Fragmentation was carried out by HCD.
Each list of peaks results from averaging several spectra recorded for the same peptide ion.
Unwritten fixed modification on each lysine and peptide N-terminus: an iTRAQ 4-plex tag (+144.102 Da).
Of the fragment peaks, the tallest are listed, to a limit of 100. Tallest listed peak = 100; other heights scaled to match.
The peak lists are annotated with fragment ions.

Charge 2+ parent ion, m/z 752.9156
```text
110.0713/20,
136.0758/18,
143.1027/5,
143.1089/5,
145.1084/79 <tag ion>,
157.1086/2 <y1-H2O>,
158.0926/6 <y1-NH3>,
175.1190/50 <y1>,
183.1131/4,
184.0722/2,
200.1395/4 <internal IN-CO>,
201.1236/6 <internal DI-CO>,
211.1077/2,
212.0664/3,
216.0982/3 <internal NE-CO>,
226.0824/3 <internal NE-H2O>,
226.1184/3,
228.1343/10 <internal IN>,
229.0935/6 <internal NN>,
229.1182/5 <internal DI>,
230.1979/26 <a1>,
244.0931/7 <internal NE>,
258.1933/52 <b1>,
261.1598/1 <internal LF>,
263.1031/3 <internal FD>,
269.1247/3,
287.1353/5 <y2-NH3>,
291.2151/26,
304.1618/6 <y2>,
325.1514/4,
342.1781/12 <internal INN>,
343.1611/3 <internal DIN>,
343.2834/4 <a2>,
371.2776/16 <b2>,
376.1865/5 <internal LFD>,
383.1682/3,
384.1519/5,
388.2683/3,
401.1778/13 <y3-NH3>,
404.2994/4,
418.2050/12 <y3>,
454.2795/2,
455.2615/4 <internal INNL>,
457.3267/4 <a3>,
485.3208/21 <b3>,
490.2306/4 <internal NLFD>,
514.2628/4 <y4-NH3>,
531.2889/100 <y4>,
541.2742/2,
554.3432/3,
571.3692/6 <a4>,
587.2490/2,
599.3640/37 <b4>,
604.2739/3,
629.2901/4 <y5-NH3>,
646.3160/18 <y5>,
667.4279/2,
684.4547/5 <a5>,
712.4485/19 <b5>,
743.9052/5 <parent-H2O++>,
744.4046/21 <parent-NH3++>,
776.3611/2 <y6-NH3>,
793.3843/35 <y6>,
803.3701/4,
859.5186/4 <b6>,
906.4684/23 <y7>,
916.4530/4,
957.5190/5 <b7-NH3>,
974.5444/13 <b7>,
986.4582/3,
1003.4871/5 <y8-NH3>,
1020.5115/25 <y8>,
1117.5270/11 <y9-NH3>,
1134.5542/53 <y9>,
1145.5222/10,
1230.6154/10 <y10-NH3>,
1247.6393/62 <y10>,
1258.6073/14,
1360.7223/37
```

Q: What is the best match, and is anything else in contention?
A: IINNLFDINER [firm, 99%]

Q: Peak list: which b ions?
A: b1, b2, b3, b4, b5, b6 and b7.

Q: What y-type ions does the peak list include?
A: y1, y2, y3, y4, y5, y6, y7, y8, y9 and y10.

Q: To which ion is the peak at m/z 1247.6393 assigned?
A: The peak at m/z 1247.6393 belongs to y10, i.e. the last 10 residues (INNLFDINER), charge 1+.